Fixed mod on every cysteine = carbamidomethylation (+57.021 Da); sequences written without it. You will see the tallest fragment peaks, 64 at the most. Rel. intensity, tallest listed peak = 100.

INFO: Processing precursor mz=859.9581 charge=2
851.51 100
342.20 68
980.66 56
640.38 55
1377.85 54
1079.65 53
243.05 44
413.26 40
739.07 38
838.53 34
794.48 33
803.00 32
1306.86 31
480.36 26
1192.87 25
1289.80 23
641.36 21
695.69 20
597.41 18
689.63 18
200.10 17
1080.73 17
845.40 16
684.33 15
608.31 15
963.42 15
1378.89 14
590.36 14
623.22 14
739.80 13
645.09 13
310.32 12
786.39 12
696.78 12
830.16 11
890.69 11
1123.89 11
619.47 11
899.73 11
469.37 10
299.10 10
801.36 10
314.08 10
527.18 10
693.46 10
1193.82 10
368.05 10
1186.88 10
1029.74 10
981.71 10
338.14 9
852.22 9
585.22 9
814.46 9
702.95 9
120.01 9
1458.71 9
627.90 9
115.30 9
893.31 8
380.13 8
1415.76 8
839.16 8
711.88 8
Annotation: y4 480.36, y5 608.31, y7 794.48, y8 851.51, y9 980.66, y10 1079.65, y11 1192.87, y12 1306.86, y13 1377.85, y13^2+ 689.63, y14^2+ 739.07, y15^2+ 803.00, b1 115.30, b2 243.05, b3 342.20, b4 413.26, b5 527.18, b6 640.38, y5-H2O 590.36, y12-NH3 1289.80, b6-NH3 623.22, a3 314.08, F immonium 120.01, b6 isotope 641.36, y9 isotope 981.71, y10 isotope 1080.73, y11 isotope 1193.82, y13 isotope 1378.89
Sequence: [+43.0058]-AQVANLVEGVSKGFEK (good, 90%)
Molecular formula: C75H123N21O25; Cleavages seen: 11 of 15; Neutral mass: 1717.902 Da; Residues the ladder does not order: V10-S11, G13-K16

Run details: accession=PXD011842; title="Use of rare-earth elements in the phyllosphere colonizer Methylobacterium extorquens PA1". organism=Methylorubrum extorquens PA1. The sample: strain: PA1; material: bacterial cells. Proteolysis was carried out with trypsin. Acquired on Orbitrap Fusion with HCD. Fragment tolerance: 0.5 m/z.